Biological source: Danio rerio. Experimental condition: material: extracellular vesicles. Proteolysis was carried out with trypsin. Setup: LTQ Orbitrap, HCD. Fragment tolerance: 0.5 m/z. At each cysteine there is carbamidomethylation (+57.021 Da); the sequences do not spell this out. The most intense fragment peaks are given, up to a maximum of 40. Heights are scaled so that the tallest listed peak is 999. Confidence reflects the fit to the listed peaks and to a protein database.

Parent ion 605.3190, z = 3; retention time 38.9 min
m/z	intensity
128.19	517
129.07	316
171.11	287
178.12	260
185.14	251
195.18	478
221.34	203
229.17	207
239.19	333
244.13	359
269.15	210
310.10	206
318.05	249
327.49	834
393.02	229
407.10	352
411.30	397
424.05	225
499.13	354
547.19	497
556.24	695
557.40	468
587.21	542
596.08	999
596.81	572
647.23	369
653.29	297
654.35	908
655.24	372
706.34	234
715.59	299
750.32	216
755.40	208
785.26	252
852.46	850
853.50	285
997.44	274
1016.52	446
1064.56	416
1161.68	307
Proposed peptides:
#1 [Acetyl]-LTQGGGPPPDPTPGGAKPK (fairly high, 90%)
Modifications: acetylation on the N-terminus
Elemental formula: C80H128N22O26
Backbone bonds with an ion: 9 of 18
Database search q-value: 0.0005
Protein match: Reticulon (rtn2a, A0A8M2B4B6)
Protein positions: 431-449
Order taken from the database: L1-Q3, P9-D10, P13-K17, P18-K19
Peak assignments:
128.19	517	a1
129.07	316	none
171.11	287	none
178.12	260	none
185.14	251	none
195.18	478	none
221.34	203	none
229.17	207	a2
239.19	333	none
244.13	359	y2
269.15	210	none
310.10	206	none
318.05	249	none
327.49	834	none
393.02	229	none
407.10	352	none
411.30	397	none
424.05	225	b9^2 or b4-H2O
499.13	354	b5
547.19	497	none
556.24	695	b6
557.40	468	none
587.21	542	none
596.08	999	none
596.81	572	none
647.23	369	none
653.29	297	b7
654.35	908	y7
655.24	372	y7 13C
706.34	234	y16-H2O^2
715.59	299	y16^2
750.32	216	b8
755.40	208	y8
785.26	252	none
852.46	850	y9
853.50	285	y9 13C
997.44	274	none
1016.52	446	none
1064.56	416	y11
1161.68	307	y12